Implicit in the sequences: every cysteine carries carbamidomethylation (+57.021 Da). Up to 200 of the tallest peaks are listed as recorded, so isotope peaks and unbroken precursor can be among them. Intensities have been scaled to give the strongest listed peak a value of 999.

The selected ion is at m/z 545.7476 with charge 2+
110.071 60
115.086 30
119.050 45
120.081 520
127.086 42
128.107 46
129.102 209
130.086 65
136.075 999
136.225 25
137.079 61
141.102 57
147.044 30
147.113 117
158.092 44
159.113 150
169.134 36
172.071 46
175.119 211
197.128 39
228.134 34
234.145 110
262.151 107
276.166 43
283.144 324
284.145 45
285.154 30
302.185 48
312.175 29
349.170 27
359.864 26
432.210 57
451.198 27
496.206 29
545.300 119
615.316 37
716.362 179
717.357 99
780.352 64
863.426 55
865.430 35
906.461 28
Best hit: YFGNLM(ox)DSK
Confidence: secure, 99%
Mods: oxidation on M6; Formula: C48H71N11O16S; Calculated mass: 1089.4801 Da; Mass error: +0.5 ppm; Bond coverage: 5 of 8; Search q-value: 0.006; Taxon: Phaeodactylum tricornutum; Measured neutral mass: 1089.481 Da; Stretches of unproven order: Y1-F2, G3-L5
Ions assigned:
- 120.081: immonium F
- 129.102: y1-H2O
- 130.086: y1-NH3
- 136.075: immonium Y
- 137.079: immonium Y isotope
- 147.113: y1
- 172.071: int GN
- 228.134: int NL
- 234.145: y2
- 283.144: a2
- 284.145: a2 isotope
- 285.154: int GNL
- 349.170: y3
- 432.210: y4-CH4SO
- 496.206: y4
- 780.352: y7
- 863.426: y8-CH4SO

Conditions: organism=Phaeodactylum tricornutum. The sample: strain: Pt1 CCMP2561; material: cells; time: 7 days. enzyme=trypsin. Mass spectrometer Q Exactive HF, fragmentation HCD.